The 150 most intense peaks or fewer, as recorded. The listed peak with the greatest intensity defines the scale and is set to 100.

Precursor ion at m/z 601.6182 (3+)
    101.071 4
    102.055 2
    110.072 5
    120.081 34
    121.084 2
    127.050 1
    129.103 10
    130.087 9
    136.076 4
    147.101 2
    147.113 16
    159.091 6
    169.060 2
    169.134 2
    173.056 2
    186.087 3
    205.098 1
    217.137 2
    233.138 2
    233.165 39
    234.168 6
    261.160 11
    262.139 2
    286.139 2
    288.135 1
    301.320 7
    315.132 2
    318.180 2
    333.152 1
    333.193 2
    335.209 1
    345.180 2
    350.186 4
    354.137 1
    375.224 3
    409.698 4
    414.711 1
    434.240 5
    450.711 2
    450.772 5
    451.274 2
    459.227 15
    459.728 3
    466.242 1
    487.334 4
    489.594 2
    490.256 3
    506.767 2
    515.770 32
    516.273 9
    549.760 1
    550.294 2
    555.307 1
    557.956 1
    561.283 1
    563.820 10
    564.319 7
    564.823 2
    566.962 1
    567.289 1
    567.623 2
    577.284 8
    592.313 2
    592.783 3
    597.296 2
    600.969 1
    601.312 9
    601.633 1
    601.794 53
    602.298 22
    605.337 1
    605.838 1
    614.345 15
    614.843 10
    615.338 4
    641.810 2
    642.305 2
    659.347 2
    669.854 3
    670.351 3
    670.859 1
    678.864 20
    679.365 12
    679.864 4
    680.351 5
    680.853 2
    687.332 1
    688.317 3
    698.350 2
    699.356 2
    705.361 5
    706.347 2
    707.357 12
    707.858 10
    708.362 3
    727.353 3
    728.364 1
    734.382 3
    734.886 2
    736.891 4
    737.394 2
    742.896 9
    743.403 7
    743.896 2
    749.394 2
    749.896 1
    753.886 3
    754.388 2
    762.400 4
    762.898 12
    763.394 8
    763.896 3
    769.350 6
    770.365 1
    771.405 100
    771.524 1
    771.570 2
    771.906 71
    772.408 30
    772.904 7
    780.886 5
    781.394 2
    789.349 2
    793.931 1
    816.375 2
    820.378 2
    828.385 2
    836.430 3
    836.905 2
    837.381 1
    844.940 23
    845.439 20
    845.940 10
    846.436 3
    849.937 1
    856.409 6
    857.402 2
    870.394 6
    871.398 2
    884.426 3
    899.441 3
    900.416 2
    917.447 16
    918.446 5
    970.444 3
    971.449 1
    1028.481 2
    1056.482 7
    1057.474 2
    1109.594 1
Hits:
#1 IMRYYENQQSDLDK (confidence 0.90)
Modified residues: none
Chemical formula: C77H119N21O27S
Error: +1.3 ppm
Backbone bonds with an ion: 9 of 13
Source protein: NADP-dependent malic enzyme, mitochondrial (Me3, Q8BMF3)
Peak assignments: 101.07 -> Q immonium, 102.06 -> E immonium, 129.10 -> y1-18, 130.09 -> y1-17, 136.08 -> Y immonium, 147.11 -> y1, 217.14 -> a2, 262.14 -> y2, 375.22 -> y3, 490.26 -> y4, 549.76 -> b8^2, 577.28 -> y5, 687.33 -> y6-18, 688.32 -> y6-17, 727.35 -> b5, 816.38 -> y7-17, 856.41 -> b6, 970.44 -> b7, 971.45 -> b7+i

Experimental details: Source organism: Mus musculus. Sample details: strain: C57BL/10J; extract: SDS lysate, MED FASP LysC and trypsin digest. The protein sample was treated with trypsin for digestion. Instrument used: Q Exactive HF. Fragmentation used: HCD.